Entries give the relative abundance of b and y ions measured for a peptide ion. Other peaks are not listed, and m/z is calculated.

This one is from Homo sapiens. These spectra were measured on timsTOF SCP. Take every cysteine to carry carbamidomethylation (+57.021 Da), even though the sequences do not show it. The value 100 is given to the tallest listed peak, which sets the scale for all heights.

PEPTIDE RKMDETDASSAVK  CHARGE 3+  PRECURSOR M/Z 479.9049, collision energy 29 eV
404.2504|100 y4
438.6976|90 b7 2+
208.6255|87 b3 2+
266.1390|63 b4 2+
562.3195|58 y6
474.2162|56 b8 2+
416.2438|55 b3
389.7007|53 y8 2+
561.2482|49 b10 2+
778.3941|44 y8
531.2708|41 b4
677.3464|35 y7
876.3880|33 b7
491.2824|32 y5
660.3134|28 b5
1121.4891|27 b10

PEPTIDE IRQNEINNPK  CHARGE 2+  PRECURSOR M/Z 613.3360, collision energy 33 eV
585.3355|100 y5
472.2514|74 y4
754.4206|71 b6
956.4796|54 y8
868.4636|52 b7
641.3365|50 b5
982.5065|47 b8
512.2939|43 b4
244.1656|27 y2

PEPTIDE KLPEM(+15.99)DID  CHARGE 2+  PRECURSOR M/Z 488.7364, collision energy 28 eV
509.1912|100 y4
730.3440|81 b6
615.3171|75 b5
735.2866|64 y6
468.2816|59 b4
638.2338|55 y5
242.1863|51 b2
843.4280|30 b7

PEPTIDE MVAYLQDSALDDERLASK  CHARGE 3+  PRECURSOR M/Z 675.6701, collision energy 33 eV
897.9471|100 y16 2+
660.3255|90 y12 2+
724.3548|82 y13 2+
780.8969|70 y14 2+
862.4285|68 y15 2+
352.2085|61 y6 2+
302.1533|59 b3
231.1162|55 b2
602.8120|45 y11 2+
465.2166|39 b4
703.4097|37 y6
1046.5476|37 y9
818.4366|34 y7
933.4636|31 y8
578.3007|29 b5
947.4813|23 y17 2+
1117.5848|20 y10
1319.6438|20 y12
1204.6168|17 y11

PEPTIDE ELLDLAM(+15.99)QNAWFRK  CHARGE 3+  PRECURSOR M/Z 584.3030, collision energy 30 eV
754.8876|100 y12 2+
707.3987|68 y5
640.8320|64 y10 2+
584.2900|63 y9 2+
821.4417|63 y6
698.3455|42 y11 2+
636.3616|40 y4
450.2823|29 y3
303.2139|27 y2
949.5002|23 y7

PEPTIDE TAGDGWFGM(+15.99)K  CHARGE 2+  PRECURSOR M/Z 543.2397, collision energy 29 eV
741.3389|100 y6
351.1697|87 y3
913.3873|87 y8
984.4244|75 y9
345.1405|63 b4
498.2381|63 y4
588.2413|61 b6
856.3658|60 y7
939.3665|49 b9
684.3174|47 y5